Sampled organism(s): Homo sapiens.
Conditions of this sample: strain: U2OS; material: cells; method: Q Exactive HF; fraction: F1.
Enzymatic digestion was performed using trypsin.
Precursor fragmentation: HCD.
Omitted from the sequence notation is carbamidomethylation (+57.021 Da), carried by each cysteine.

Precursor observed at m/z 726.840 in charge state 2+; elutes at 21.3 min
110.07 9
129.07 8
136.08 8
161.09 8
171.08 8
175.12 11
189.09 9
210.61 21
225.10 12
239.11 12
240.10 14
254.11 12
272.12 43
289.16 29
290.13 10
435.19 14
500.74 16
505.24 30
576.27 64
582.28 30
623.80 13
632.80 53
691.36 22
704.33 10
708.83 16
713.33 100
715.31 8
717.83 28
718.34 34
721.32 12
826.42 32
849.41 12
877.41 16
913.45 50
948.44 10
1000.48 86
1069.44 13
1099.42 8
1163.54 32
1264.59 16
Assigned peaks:
y6: 713.33
y9: 1000.48
y5: 576.27
y11^2+: 632.80
y8: 913.45
b3-H2O: 272.12
prec-H2O^2+ isotope: 718.34
y10: 1163.54
y7: 826.42
y10^2+: 582.28
y4: 505.24
y2: 289.16
prec-H2O^2+: 717.83
y11: 1264.59
b8: 877.41
y9^2+: 500.74
b4-H2O: 435.19
y11-H2O^2+: 623.80
a8: 849.41
y1: 175.12
b9: 948.44
b3: 290.13
b2: 189.09
imm H: 110.07
a2: 161.09
b2-H2O: 171.08
imm Y: 136.08
First choice: STTYSSLHASENR (0.99)
Mods: none
Monoisotopic mass: 1451.6641 Da
Backbone bonds with an ion: 10 of 12
Source protein: Abnormal spindle-like microcephaly-associated protein (ASPM, Q8IZT6)
Observed mass: 1451.665 Da